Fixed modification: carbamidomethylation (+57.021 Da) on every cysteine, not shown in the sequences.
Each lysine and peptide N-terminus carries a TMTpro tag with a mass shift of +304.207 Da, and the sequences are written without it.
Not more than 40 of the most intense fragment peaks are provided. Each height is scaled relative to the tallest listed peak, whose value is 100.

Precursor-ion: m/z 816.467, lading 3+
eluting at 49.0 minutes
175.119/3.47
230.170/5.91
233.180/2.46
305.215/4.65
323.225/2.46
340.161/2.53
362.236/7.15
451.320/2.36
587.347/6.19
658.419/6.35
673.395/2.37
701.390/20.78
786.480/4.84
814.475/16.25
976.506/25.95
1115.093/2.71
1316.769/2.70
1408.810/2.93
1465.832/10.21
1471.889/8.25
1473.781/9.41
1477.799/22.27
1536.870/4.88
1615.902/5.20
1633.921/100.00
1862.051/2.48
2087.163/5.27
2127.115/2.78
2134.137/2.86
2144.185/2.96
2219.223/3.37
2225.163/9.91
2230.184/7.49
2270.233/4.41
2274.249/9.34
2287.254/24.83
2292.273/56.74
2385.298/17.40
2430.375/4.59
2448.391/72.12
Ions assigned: 175.119 y(1), 305.215 tag ion, 340.161 internal PQN, 362.236 b(1), 587.347 b(3), 658.419 internal PAGK, 673.395 a(4), 701.390 b(4), 786.480 a(5), 814.475 b(5), 976.506 y(9), 1408.810 y(10), 1465.832 y(11), 1471.889 b(9), 1536.870 y(12), 1615.902 y(13)-H2O, 1633.921 y(13)
Sequences that fit:
  GPQNIPAGKPSLQTSSTR [very strong]
Mods: only the fixed ones; Matched intensity: 46%; Bond coverage: 9 of 17; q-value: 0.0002; Source protein: GATA zinc finger domain containing 2A (Gatad2a, A0ABK0LDI1); Protein's organism: Rattus norvegicus; Order not fixed by the main ion series: P2-Q3, P10-T17

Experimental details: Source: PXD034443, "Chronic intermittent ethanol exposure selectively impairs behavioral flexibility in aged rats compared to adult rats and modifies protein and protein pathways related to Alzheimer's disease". Derived from Rattus norvegicus. Conditions of this sample: material: hippocampus; time: young adult (8 weeks old at start); tmt mix: ethanol gavage and water gavage rats; fraction: 11. Proteins were cut into peptides with trypsin. MS used: Q Exactive HF.